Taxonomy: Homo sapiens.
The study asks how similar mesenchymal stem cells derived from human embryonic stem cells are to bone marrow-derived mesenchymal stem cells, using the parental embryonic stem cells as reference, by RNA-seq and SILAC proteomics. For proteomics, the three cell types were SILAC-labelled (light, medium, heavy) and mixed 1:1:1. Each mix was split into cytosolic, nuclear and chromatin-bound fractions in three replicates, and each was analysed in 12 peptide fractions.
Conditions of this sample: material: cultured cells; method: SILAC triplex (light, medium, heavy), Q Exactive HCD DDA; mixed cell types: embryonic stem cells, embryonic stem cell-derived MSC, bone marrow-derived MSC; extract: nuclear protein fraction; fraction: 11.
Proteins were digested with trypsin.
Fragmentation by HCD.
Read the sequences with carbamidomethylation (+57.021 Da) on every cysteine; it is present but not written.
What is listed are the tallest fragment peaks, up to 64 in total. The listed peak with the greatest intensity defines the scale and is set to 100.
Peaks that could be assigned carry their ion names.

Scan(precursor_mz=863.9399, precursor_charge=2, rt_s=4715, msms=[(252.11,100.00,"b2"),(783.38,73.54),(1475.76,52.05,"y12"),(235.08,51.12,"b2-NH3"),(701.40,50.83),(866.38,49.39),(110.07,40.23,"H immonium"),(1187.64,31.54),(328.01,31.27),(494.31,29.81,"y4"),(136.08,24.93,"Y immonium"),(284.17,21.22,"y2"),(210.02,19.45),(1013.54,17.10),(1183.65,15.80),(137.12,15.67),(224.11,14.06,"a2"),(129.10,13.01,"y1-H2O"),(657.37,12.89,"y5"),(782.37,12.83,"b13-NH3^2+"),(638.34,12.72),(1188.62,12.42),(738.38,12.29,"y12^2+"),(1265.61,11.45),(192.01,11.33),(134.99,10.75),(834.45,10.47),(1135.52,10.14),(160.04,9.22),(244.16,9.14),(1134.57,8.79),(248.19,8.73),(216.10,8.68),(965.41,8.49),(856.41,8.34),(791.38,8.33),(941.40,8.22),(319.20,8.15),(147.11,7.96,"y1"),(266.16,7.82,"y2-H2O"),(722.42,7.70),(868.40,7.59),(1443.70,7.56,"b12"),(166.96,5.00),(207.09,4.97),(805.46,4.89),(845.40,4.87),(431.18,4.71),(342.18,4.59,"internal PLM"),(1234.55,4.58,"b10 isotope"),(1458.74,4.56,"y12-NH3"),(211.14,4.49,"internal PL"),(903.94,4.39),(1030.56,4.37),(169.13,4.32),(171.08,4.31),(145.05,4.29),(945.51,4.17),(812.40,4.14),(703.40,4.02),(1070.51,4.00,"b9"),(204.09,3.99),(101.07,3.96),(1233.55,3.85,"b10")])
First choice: NHPLMYNSIYPIHK (90%)
Modified residues: none
Theoretical neutral mass: 1725.8661 Da
Precursor error: -0.5 ppm
Source protein: Semaphorin-3C (SEMA3C, Q99985)
Taxon: Homo sapiens
Precursor neutral mass: 1725.865 Da